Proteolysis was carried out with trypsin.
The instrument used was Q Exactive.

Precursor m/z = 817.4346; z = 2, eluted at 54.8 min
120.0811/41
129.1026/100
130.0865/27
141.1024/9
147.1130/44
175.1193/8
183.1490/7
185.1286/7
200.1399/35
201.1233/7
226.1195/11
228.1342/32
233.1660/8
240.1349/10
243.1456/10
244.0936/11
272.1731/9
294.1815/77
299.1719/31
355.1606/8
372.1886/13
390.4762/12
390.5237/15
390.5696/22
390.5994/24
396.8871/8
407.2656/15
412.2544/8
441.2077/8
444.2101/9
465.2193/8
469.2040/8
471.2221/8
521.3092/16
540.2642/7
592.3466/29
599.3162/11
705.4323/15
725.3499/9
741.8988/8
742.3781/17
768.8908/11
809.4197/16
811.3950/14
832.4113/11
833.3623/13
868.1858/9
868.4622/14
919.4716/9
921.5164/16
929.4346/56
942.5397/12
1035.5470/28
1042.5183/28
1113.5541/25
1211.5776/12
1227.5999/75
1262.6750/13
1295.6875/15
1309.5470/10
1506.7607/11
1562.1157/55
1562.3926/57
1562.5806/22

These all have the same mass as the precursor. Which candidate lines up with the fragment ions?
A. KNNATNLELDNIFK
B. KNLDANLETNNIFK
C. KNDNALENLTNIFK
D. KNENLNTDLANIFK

Choice D, KNENLNTDLANIFK. Match counts for b and y ions: 7 for A, 7 for B, 7 for C and 16 for D.

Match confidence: 0.99
Interpreted peaks: 147.11 (y1+); 294.18 (y2+); 407.27 (y3+); 521.31 (y4+); 592.35 (y5+); 705.43 (y6+); 1035.55 (y9+); 1262.68 (y11+); 243.15 (b2+); 372.19 (b3+); 599.32 (b5+); 929.43 (b8+); 465.22 (b8++); 1042.52 (b9+); 1113.55 (b10+); 1227.60 (b11+); 129.10 (y1-H2O+); 130.09 (y1-NH3+); 226.12 (b2-NH3+); 355.16 (b3-NH3+); 469.20 (b4-NH3+); 185.13 (LA internal); 200.14 (NL-CO internal); 228.13 (NL internal); 244.09 (NE internal); 299.17 (LAN internal); 412.25 (LANI internal); 444.21 (LNTD internal); 471.22 (NENL internal); 120.08 (F immonium)